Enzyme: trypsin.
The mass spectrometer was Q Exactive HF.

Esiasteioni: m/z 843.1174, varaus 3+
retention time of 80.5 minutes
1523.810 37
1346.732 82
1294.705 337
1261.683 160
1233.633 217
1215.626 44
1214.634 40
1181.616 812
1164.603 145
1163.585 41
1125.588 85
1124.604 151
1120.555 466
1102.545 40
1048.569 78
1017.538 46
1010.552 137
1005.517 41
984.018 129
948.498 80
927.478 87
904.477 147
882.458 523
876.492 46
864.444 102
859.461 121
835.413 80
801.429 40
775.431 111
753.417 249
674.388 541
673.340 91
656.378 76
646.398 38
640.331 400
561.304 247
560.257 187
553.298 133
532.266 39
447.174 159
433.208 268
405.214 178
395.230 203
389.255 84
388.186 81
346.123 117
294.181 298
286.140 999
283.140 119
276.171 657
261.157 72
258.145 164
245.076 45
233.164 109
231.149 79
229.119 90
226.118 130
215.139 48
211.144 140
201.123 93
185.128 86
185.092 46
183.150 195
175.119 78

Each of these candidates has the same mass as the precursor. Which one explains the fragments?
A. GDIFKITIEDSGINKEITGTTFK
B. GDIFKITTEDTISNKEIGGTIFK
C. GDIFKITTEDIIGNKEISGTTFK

GDIFKITTEDIIGNKEISGTTFK, choice C. Matched b and y ion counts: 10 for A, 11 for B and 22 for C.

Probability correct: 99%
Marked peaks:
y2: 294.18
y3: 395.23
y5: 553.30
y6: 640.33
y7: 753.42
y8: 882.46
y9: 1010.55
y10: 1124.60
y11: 1181.62
y12: 1294.71
y17^2: 927.48
y18^2: 984.02
b3: 286.14
b4: 433.21
b5: 561.30
b6: 674.39
b7: 775.43
b8: 876.49
b9: 1005.52
b10: 1120.56
b11: 1233.63
b12: 1346.73
y2-H2O: 276.17
y8-H2O: 864.44
y11-NH3: 1164.60
b6-H2O: 656.38
b8-NH3: 859.46
b10-H2O: 1102.55
b11-H2O: 1215.63
a3: 258.15
a4: 405.21
int(IS): 201.12
int(IT): 215.14
int(DI): 229.12
int(ED): 245.08
int(TED): 346.12
int(IFK): 389.26
int(TTED): 447.17